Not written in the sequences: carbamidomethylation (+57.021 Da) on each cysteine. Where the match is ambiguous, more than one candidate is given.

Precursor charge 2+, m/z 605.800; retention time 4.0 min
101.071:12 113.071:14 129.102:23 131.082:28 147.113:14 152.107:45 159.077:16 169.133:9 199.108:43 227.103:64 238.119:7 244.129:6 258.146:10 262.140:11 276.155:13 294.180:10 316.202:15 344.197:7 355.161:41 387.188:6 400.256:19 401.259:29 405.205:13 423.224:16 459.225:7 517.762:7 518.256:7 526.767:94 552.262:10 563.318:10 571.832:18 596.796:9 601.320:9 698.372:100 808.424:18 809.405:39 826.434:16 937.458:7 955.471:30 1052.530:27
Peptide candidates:
  GTPEQPK(cr)EEK: 99%
Calculated monoisotopic mass: 1209.5877 Da; From protein: Small heat shock protein IbpB (ibpB, Q8XC04)
What each peak is: 101.07 Q immonium, 129.10 y1-H2O, 131.08 a2, 147.11 y1, 159.08 b2, 199.11 TP internal, 227.10 PE internal, 238.12 b3-H2O, 258.15 y2-H2O, 276.16 y2, 294.18 PK(cr) internal, 355.16 PEQ internal, 387.19 y3-H2O, 423.22 PK(cr)E internal, 459.23 b8-H2O++, 517.76 y8-H2O++, 518.26 y8-NH3++, 526.77 y8++, 596.80 precursor-H2O++, 601.32 y4, 698.37 y5, 808.42 y6-H2O, 809.41 y6-NH3, 826.43 y6, 937.46 y7-H2O, 955.47 y7, 1052.53 y8

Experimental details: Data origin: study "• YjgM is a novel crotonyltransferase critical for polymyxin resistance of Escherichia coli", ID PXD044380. The sample was taken from Escherichia coli. For digestion, trypsin was used. Which instrument and fragmentation? Q Exactive and HCD.